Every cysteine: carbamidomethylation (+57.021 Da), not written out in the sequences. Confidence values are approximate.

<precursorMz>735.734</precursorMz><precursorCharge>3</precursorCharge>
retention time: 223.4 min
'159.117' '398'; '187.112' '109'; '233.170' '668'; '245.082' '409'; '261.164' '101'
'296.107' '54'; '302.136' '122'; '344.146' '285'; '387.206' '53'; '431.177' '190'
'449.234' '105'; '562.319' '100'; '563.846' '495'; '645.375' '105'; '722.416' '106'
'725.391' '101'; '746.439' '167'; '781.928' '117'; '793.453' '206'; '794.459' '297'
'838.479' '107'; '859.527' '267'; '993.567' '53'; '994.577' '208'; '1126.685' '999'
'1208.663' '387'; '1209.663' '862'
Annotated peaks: 449.234 -> y3 +HHR, 562.319 -> y4 +I, 746.439 -> y6 +AI, 859.527 -> y7 +L, 1126.685 -> y10 +PGI, 563.846 -> y10^2, 645.375 -> y11^2 +Y, 725.391 -> y12^2 +C, 781.928 -> y13^2 +L, 838.479 -> y14^2 +L, 302.136 -> b3 +SVD, 431.177 -> b4 +E, 344.146 -> internal VDE, 387.206 -> internal LLC
Possible sequences:
  SVDEVLLCYPGILAIIHHR (confident, 99%)
Modified residues: only the fixed ones
Bond coverage: 11 of 18
Protein match: serine O-acetyltransferase (PP_0228, Q88RA5)
Order not shown by the fragments: S1-D3, P10-I12, A14-I15, H17-R19
Another precursor seems to contribute: FLGGTSLAFSLLSR, charge 2, m/z 734.91; its peaks: 722.416 -> y6, 793.453 -> y7, 993.567 -> y9, 1208.663 -> y12

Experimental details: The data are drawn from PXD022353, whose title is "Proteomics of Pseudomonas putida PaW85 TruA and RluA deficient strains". This sample is of Pseudomonas putida KT2440 origin. Sample conditions: strain: PaW85 (KT2440 isogenic); material: whole cells; genotype: wild type; medium: M9 glucose + casamino acids; time: mid-log phase. The proteins had been digested by trypsin. Analysis was carried out on LTQ Orbitrap XL.